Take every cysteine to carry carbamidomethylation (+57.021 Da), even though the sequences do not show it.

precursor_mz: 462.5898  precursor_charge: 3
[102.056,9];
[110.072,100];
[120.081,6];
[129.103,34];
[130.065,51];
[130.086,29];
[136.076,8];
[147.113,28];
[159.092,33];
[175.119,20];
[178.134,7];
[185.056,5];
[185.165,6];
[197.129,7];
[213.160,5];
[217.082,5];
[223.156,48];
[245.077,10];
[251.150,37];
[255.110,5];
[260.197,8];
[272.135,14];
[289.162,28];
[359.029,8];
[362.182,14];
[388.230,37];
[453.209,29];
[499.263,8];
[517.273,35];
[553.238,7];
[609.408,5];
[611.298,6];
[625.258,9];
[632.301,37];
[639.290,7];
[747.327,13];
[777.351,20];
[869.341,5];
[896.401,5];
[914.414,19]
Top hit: (-17.03)-QIHTAQDHIVIK
Est. probability: 90%
Chemical formula: C62H100N18O18 | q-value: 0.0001 | Observed mass: 1384.748 Da
Fragment annotation:
[102.056,9] ?;
[110.072,100] immonium H;
[120.081,6] ?;
[129.103,34] y1-H2O;
[130.065,51] ?;
[130.086,29] y1-NH3;
[136.076,8] ?;
[147.113,28] y1;
[159.092,33] ?;
[175.119,20] ?;
[178.134,7] ?;
[185.056,5] ?;
[185.165,6] ?;
[197.129,7] a2;
[213.160,5] ?;
[217.082,5] ?;
[223.156,48] ?;
[245.077,10] ?;
[251.150,37] ?;
[255.110,5] ?;
[260.197,8] y2;
[272.135,14] ?;
[289.162,28] ?;
[359.029,8] ?;
[362.182,14] b3;
[388.230,37] ?;
[453.209,29] ?;
[499.263,8] ?;
[517.273,35] ?;
[553.238,7] ?;
[609.408,5] y5;
[611.298,6] ?;
[625.258,9] ?;
[632.301,37] ?;
[639.290,7] ?;
[747.327,13] ?;
[777.351,20] b7;
[869.341,5] ?;
[896.401,5] b8-H2O;
[914.414,19] b8
Looks chimeric with: HISDWDDEVNR/3 at m/z 462.54, with y1 175.119, b2 251.150, y2 289.162, y3 388.230, b4 453.209, y4 517.273, y5 632.301, b5 639.290, y6 747.327, b7 869.341

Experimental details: Material from Schistosoma mansoni was analysed. Recorded for this sample: material: esophageal fragment; time: adult, 45 days after mouse infection. Digested with trypsin.